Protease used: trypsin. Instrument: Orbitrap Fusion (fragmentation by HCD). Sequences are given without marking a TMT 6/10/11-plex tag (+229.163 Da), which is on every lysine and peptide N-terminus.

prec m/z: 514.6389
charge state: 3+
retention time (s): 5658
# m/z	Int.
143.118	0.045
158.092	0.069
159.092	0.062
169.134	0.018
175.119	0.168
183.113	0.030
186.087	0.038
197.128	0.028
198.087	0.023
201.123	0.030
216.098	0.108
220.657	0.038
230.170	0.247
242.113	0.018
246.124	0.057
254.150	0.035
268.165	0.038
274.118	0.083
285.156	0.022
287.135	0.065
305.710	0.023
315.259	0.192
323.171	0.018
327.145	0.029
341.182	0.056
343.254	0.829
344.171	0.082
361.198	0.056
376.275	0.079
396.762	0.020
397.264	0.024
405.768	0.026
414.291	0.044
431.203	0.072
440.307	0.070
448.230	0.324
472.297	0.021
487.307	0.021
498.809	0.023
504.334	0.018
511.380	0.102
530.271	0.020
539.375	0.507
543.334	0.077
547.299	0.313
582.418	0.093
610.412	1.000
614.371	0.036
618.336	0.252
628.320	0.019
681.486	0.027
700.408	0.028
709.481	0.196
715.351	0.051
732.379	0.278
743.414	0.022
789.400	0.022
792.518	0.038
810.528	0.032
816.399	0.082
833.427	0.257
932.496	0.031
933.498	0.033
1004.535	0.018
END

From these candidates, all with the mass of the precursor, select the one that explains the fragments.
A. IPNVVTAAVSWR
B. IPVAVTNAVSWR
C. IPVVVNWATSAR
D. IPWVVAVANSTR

B, IPVAVTNAVSWR. b and y ions that find a matching peak: 7 for A, 14 for B, 4 for C and 3 for D.

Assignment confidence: 0.99
Fragment ions: y1-NH3 (158.092); Imm-W (159.092); internal-PV-CO (169.134); y1 (175.119); internal-VT-H2O (183.113); internal-NA (186.087); internal-PV (197.128); internal-TN-H2O (198.087); internal-VT (201.123); internal-TN (216.098); cleaved tag (230.170); internal-SW-CO (246.124); internal-PVA (268.165); internal-SW (274.118); internal-NAV (285.156); internal-TNA (287.135); a1 (315.259); b1 (343.254); y2-NH3 (344.171); y2 (361.198); y3-NH3 (431.203); b2 (440.307); y3 (448.230); a3 (511.380); y4-NH3 (530.271); b3 (539.375); y4 (547.299); a4 (582.418); b4 (610.412); y5 (618.336); a5 (681.486); b5 (709.481); y6-NH3 (715.351); y6 (732.379); b6-H2O (792.518); b6 (810.528); y7-NH3 (816.399); y7 (833.427); y8 (932.496); y8 iso1 (933.498)